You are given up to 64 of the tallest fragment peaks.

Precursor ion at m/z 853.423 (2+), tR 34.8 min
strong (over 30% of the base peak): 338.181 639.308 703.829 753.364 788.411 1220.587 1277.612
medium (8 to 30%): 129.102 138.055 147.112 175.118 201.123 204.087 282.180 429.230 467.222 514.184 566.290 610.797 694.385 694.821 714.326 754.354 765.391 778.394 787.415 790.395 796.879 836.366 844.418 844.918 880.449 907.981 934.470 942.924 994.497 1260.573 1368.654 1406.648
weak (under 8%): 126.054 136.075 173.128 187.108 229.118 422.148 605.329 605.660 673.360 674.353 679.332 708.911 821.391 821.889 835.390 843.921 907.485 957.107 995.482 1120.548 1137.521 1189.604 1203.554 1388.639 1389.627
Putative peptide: ISVEGPENGEKVEYR
Confidence in the match: very strong
Could also be: none found
Molecular formula: C73H116N20O27
Share of listed intensity explained: 60%
Protein: rRNA 2'-O-methyltransferase fibrillarin (100117537, A0A7M7GAR8)
Location: 126-140
Species: Nasonia vitripennis
Order not shown by the fragments: P6-E7, G9-E10
What each peak is: 175.118 -> y1+ | 338.181 -> y2+ | 467.222 -> y3+ | 566.290 -> y4+ | 694.385 -> y5+ | 880.449 -> y7+ | 994.497 -> y8+ | 1220.587 -> y10+ | 610.797 -> y10++ | 1277.612 -> y11+ | 639.308 -> y11++ | 1406.648 -> y12+ | 703.829 -> y12++ | 753.364 -> y13++ | 796.879 -> y14++ | 201.123 -> b2+ | 429.230 -> b4+ | 1368.654 -> b13+ | 1203.554 -> y10-NH3+ | 1260.573 -> y11-NH3+ | 1388.639 -> y12-H2O+ | 1389.627 -> y12-NH3+ | 694.821 -> y12-H2O++ | 282.180 -> b3-H2O+ | 173.128 -> a2+ | 844.418 -> precursor-H2O++ | 187.108 -> internal SV | 229.118 -> internal VE | 136.075 -> imm Y | 844.918 -> precursor-H2O++ isotope

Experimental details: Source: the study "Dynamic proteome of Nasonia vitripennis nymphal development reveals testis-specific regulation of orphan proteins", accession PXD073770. The sample under study is from Nasonia vitripennis. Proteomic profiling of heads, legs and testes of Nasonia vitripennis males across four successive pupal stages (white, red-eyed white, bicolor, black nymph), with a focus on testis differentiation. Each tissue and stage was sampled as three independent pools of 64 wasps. The digest was prepared with trypsin. Instrument of acquisition: Q Exactive HF.